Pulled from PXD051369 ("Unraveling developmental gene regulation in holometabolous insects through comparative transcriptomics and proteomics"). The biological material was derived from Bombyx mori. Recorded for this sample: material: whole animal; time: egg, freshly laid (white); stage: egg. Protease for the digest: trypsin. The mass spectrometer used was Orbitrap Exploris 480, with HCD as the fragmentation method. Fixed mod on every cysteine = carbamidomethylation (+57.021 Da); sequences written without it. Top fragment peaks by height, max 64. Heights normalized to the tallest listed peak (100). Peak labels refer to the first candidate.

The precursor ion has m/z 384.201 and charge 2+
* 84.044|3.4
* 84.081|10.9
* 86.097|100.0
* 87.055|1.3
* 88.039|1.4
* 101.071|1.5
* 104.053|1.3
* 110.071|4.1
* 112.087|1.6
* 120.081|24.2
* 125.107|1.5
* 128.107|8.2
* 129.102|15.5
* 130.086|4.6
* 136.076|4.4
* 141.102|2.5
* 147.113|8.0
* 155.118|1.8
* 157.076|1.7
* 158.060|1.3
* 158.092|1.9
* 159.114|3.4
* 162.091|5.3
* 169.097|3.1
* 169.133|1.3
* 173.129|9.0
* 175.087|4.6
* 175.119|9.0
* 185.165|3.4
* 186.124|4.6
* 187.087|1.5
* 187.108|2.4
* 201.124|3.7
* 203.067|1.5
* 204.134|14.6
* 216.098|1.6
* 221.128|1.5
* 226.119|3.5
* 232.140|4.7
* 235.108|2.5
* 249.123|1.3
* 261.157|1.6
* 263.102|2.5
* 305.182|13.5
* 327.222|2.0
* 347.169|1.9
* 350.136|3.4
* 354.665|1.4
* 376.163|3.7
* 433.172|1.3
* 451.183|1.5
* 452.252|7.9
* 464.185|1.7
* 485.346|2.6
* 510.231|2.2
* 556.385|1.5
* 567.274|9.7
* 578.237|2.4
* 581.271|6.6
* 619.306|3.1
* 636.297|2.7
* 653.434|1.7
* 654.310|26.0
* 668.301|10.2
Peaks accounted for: 147.113 y(1) +K | 204.134 y(2) +G | 305.182 y(3) +T | 452.252 y(4) +F | 567.274 y(5) +D | 654.310 y(6) +S | 201.124 b(2) +LS | 129.102 y(1)-18 | 130.086 y(1)-17 | 186.124 y(2)-18 | 187.108 y(2)-17 | 636.297 y(6)-18 | 173.129 a(2) | 203.067 internal-SD | 221.128 internal-FT-28 | 235.108 internal-DF-28 | 249.123 internal-FT | 263.102 internal-DF | 350.136 internal-SDF | 451.183 internal-SDFT | 84.081 K-17 immonium | 86.097 L/I immonium | 88.039 D immonium | 120.081 F immonium
Leading candidate: LSDFTGK
Match confidence: 99%
Chemical formula: C34H54N8O12
Matched intensity: 69%
Cleavages seen: 6 of 6
Protein: thioredoxin-dependent peroxiredoxin (Q1HPQ1)
Location: 58-64
Taxon: Bombyx mori
Order not fixed by the main ion series: none